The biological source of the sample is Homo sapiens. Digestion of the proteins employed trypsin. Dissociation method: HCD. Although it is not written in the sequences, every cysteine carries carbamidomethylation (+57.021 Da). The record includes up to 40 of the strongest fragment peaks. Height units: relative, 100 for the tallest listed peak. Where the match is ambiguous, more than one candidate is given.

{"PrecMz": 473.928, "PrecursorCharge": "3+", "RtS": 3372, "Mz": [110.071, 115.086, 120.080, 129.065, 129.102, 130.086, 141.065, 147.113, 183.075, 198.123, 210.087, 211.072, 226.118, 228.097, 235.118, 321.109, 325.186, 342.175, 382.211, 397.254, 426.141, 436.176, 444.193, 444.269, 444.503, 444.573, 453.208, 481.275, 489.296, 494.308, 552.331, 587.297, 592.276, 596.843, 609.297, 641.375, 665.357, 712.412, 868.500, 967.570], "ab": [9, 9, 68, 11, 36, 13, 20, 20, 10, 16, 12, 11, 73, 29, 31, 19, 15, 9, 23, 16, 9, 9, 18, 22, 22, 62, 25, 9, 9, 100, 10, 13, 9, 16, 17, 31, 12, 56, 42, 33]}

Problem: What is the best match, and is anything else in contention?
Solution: [+42.0106]-ANPQVGVAFPHIK
Assignment confidence: firm

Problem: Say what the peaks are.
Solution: y4 = 494.31, internal PQ = 226.12, imm. F = 120.08, y6 = 712.41, y8 = 868.50, y1-H2O = 129.10, y9 = 967.57, internal PH = 235.12, y5 = 641.38, b2 = 228.10, b4 = 453.21, y1 = 147.11, b6 = 609.30, internal PQ-CO = 198.12, y11²⁺ = 596.84, y3 = 397.25, internal PQV = 325.19, y1-NH3 = 130.09, b2-H2O = 210.09, b2-NH3 = 211.07, imm. H = 110.07, b6-NH3 = 592.28, internal PQVGV = 481.28

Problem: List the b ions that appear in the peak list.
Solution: b2, b4 and b6.

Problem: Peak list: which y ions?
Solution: y1, y3, y4, y5, y6, y8, y9 and y11.

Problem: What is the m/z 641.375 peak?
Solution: Ion: y5. m/z: 641.375. Corresponds to the last 5 residues (FPHIK), charge 1+.

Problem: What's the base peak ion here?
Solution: At m/z 494.308 the ion is y4, which denotes the last 4 residues (PHIK), charge 1+.